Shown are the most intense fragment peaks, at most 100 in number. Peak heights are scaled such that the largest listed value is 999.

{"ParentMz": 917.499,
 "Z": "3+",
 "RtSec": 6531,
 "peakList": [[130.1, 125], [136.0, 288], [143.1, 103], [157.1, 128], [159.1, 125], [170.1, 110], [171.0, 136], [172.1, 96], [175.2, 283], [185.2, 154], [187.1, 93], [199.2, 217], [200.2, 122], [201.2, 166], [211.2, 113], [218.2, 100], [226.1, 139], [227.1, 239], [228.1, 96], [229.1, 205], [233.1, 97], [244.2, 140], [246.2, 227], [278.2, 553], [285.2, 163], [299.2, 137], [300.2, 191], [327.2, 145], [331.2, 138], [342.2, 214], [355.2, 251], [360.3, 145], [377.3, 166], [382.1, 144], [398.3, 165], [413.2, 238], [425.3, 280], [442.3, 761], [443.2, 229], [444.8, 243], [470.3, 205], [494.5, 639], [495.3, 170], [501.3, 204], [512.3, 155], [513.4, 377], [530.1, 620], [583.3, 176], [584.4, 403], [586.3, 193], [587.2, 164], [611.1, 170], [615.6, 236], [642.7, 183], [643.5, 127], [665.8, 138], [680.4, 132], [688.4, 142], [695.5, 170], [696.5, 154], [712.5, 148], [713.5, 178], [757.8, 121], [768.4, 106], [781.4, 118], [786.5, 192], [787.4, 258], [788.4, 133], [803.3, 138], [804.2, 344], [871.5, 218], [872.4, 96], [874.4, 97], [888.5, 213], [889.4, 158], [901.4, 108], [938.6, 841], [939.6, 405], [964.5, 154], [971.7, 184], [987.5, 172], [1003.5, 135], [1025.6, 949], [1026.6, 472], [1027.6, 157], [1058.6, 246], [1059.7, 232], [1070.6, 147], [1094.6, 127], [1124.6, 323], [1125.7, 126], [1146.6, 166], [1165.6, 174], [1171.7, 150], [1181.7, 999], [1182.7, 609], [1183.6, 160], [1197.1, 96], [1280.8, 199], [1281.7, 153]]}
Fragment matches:
175.2 → y1
442.3 → y4
513.4 → y5
584.4 → y6
712.5 → y7
938.6 → y9
1025.6 → y10
1124.6 → y11
1181.7 → y12
1280.8 → y13
278.2 → b2
377.3 → b3
888.5 → b9
987.5 → b10
494.5 → b10 2+
1058.6 → b11
1171.7 → b12
327.2 → y3-H2O
425.3 → y4-NH3
695.5 → y7-NH3
871.5 → b9-NH3
443.2 → y4 13C
872.4 → b9-NH3 13C
939.6 → y9 13C
1026.6 → y10 13C
1125.7 → y11 13C
1182.7 → y12 13C
1281.7 → y13 13C
First choice: YNVANAALAVALLDAVGVSPEQAAPGLR
Confidence: near certain
Competing matches: none close
Modifications: none
Calculated mass: 2749.4763 Da
Share of listed intensity explained: 46%
Bond coverage: 16 of 27
Observed mass: 2749.475 Da
Order taken from the database: Y1-N2, A4-A9, L13-A15, P20-E21, P25-L27

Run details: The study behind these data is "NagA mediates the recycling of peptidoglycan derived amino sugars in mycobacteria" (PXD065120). The sample was taken from Mycolicibacterium smegmatis. Digestion of the proteins employed trypsin. Data were collected on Orbitrap Fusion. Fragment masses are of low resolution, good to about 0.5 m/z.